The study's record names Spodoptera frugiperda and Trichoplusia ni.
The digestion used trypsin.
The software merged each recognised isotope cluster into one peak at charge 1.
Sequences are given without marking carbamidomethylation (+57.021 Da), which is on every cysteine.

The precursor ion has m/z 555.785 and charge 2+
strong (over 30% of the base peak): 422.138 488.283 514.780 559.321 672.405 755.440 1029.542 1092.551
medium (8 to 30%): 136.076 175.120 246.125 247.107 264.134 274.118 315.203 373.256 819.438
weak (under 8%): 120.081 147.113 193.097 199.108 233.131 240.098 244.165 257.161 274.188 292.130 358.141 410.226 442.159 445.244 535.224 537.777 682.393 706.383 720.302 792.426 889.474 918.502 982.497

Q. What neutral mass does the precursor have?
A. In daltons, 1109.555, from (m/z − 1.00728) × 2.

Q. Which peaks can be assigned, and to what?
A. 175.12 y1, 274.19 y2, 373.26 y3, 488.28 y4, 559.32 y5, 672.41 y6, 819.44 y7, 410.23 y7^2, 982.50 y8, 292.13 b2, 257.16 y2-NH3, 755.44 y7-CH4SO, 918.50 y8-CH4SO, 274.12 b2-H2O, 422.14 b3-NH3, 535.22 b4-NH3, 720.30 b6-H2O, 264.13 a2, 136.08 immonium Y

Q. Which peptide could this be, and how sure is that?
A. QYM[+15.9949]LADVVR - confident